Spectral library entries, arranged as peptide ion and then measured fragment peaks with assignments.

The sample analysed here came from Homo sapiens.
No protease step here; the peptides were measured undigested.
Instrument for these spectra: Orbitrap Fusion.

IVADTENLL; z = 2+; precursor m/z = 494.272
<86.096, 1000> = L/I immonium
<743.357, 528> = b7
<856.442, 439> = b8
<132.102, 259> = y1
<987.367, 244>
<146.621, 204>
<292.199, 202>
<987.460, 191>
<185.165, 149> = a2
<146.629, 148>
<146.595, 114>
<213.160, 111> = b2
<118.086, 81>
<839.419, 77> = b8-17
<292.152, 73>
<146.637, 68>
<146.588, 60>
<775.385, 60> = y7
<644.290, 59>
<87.055, 59> = N immonium
<146.645, 54>
<120.081, 53>
<219.134, 51>
<245.186, 46> = y2
<629.314, 46> = b6
<84.044, 46> = E-18 immonium
<146.653, 43>
<292.137, 42>
<726.335, 41> = b7-17
<485.268, 39> = parent-18^2
<288.120, 39> = int(ADT)
<372.182, 38>
<270.109, 37> = int(ADT-18)
<428.726, 37>
<146.668, 36>
<173.129, 35>
<217.082, 35> = int(DT)
<838.429, 34> = b8-18
<201.123, 33>
<146.660, 33>
<213.086, 32> = int(TE-18)
<284.197, 32> = b3
<157.134, 31>
<129.102, 31>
<102.055, 31> = E immonium
<231.098, 30> = int(TE)
<388.116, 30>
<146.557, 28>
<146.675, 28>
<611.304, 27> = b6-18
<146.683, 27>
<399.225, 27> = b4
<500.271, 26> = b5
<531.209, 26>
<460.170, 25> = int(DTEN)
<414.728, 25>
<715.365, 24> = a7
<704.346, 24> = y6
<573.250, 23>
<476.755, 23>
<369.178, 23>
<645.283, 22>
<516.232, 22>
<199.071, 22> = int(DT-18)
Probability: 99%